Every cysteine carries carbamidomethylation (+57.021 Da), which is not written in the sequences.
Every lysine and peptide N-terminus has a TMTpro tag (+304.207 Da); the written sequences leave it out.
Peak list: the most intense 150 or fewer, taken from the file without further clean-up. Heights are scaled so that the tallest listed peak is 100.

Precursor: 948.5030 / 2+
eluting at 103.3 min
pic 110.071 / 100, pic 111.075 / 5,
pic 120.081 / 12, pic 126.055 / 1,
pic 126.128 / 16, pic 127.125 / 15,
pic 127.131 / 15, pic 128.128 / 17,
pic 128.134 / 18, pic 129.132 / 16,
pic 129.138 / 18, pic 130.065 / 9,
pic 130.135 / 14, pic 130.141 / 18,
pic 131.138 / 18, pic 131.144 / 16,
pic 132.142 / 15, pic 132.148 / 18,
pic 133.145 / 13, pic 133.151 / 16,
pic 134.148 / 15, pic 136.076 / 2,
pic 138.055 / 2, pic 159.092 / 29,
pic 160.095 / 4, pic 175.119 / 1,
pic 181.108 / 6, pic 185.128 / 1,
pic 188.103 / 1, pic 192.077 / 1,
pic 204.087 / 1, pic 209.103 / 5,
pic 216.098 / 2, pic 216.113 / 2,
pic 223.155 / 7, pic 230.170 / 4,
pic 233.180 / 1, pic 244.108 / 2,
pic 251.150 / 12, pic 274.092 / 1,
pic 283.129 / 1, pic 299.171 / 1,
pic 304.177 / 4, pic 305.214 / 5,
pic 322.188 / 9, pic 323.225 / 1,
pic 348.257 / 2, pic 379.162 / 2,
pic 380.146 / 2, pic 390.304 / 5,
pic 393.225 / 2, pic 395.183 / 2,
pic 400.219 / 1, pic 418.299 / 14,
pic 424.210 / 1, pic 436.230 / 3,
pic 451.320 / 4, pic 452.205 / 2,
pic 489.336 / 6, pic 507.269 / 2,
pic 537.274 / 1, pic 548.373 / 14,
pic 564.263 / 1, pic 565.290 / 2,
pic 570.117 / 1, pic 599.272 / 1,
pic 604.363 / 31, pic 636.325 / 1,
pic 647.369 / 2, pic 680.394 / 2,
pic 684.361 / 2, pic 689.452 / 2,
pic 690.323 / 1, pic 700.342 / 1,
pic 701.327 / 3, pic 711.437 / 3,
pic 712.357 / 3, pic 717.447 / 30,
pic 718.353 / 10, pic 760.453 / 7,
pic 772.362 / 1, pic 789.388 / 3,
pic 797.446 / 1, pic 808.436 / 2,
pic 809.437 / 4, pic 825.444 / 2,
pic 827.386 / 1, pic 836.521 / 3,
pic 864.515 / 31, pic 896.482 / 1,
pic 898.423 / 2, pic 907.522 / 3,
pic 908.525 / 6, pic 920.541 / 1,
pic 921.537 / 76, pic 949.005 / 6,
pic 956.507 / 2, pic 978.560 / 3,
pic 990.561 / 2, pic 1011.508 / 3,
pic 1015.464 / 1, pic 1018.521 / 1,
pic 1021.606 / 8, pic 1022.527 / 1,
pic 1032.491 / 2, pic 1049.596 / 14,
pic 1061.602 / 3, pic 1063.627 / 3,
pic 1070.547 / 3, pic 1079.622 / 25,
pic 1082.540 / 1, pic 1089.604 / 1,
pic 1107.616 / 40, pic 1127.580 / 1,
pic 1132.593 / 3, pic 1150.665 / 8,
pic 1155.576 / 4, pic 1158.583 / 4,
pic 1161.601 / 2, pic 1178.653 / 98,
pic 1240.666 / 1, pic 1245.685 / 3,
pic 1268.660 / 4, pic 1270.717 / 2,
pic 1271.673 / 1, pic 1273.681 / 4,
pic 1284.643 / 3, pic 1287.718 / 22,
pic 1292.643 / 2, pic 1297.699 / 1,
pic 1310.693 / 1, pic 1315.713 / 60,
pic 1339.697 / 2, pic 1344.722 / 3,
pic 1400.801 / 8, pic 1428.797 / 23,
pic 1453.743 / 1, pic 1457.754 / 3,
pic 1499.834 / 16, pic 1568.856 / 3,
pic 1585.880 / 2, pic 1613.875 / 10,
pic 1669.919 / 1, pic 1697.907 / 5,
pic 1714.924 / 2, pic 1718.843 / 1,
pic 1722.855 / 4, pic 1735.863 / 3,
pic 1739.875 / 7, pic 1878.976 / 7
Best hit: LADLFGWAHLANTY (confidence 99%)
PTMs: only the fixed ones; Formula: C84[13C]7H131N19[15N]2O23; Intensity explained: 82%; Cleavages seen: 13 of 13; Protein: Gamma-adducin (Add3, Q62847); Organism: Rattus norvegicus; Cleavage: one end was not made by the enzyme; Order not shown by the fragments: none
Peak assignments: 110.071 immonium H; 111.075 immonium H M+1; 120.081 immonium F; 126.128 reporter; 127.125 reporter; 127.131 reporter; 128.128 reporter; 128.134 reporter; 129.132 reporter; 129.138 reporter; 130.135 reporter; 130.141 reporter; 131.138 reporter; 131.144 reporter; 132.142 reporter; 132.148 reporter; 133.145 reporter; 133.151 reporter; 134.148 reporter; 136.076 immonium Y; 159.092 immonium W; 160.095 immonium W M+1; 181.108 internal AH-CO; 185.128 internal LA; 188.103 internal NT-CO; 209.103 internal AH; 216.098 internal NT; 216.113 internal GW-CO; 223.155 internal HL-CO; 244.108 internal GW; 251.150 internal HL; 283.129 y2; 299.171 internal LAN; 305.214 tag ion; 322.188 internal AHL; 379.162 y3-H2O; 380.146 y3-NH3; 390.304 a1; 393.225 internal AHLA; 395.183 internal WAH; 400.219 internal LANT; 418.299 b1; 436.230 internal HLAN; 452.205 internal GWAH; 489.336 b2; 564.263 y5-NH3; 604.363 b3; 689.452 a4; 700.342 y6-H2O; 701.327 y6-NH3; 717.447 b4; 718.353 y6; 772.362 y7-NH3; 789.388 y7; 836.521 a5; 864.515 b5; 921.537 b6; 1015.464 y9-NH3; 1032.491 y9; 1079.622 a7; 1089.604 b7-H2O; 1107.616 b7; 1150.665 a8; 1178.653 b8; 1287.718 a9; 1292.643 y11; 1297.699 b9-H2O; 1315.713 b9; 1400.801 a10; 1428.797 b10; 1499.834 b11; 1585.880 a12; 1613.875 b12; 1697.907 b13-NH3; 1714.924 b13

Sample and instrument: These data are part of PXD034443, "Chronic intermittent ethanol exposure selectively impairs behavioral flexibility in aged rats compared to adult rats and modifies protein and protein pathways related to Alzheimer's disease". Organism: Rattus norvegicus. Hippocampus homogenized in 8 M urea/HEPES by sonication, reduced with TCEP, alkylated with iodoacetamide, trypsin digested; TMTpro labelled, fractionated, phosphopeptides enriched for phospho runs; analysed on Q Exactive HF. Digestion: trypsin. Acquisition instrument: Q Exactive HF.